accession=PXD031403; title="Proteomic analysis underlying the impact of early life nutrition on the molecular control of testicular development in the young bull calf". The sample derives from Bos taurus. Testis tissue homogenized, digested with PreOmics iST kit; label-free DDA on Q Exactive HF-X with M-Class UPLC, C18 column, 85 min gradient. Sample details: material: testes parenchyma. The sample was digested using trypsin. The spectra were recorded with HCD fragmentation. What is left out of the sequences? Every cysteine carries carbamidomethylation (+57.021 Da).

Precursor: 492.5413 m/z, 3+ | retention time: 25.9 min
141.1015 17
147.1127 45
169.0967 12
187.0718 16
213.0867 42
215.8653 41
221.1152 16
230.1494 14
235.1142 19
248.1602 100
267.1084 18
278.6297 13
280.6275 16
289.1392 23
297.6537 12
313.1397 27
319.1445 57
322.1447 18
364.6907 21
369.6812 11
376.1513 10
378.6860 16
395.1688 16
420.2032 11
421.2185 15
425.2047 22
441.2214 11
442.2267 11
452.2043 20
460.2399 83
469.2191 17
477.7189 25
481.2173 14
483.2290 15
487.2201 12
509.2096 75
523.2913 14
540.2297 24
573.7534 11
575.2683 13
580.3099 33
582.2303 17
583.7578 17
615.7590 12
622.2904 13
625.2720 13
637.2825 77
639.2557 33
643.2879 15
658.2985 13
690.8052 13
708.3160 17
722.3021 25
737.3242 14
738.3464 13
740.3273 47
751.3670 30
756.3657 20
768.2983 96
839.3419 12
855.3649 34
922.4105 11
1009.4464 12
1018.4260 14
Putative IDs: unknown